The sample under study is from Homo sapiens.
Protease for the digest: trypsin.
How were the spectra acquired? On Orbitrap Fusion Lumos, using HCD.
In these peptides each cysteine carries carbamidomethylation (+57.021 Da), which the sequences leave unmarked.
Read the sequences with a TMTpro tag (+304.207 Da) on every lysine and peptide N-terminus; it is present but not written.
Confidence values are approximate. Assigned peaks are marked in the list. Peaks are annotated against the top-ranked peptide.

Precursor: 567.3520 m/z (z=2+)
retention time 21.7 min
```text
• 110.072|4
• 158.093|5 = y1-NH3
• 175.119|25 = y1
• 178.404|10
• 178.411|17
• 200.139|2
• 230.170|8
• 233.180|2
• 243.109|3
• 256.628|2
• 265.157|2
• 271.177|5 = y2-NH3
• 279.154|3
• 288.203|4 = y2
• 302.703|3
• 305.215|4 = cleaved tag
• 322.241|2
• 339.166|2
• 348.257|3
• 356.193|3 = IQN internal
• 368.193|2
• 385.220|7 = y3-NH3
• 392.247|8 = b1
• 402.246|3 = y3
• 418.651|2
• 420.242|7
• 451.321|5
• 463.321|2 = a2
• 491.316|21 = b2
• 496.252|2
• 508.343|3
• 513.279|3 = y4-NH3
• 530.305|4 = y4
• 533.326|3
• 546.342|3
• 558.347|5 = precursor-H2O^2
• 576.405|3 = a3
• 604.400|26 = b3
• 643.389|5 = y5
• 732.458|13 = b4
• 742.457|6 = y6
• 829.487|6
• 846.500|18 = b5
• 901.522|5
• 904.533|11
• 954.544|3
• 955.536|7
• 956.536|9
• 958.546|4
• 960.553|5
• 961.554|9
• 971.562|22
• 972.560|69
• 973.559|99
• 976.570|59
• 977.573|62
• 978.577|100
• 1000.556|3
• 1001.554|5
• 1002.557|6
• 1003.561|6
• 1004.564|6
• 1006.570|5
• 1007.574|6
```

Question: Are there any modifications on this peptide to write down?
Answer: No, none to report.

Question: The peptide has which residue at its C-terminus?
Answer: R (arginine).

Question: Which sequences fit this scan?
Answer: SVIQNLR
Match confidence: 0.98

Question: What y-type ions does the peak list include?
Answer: y1, y2, y3, y4, y5 and y6.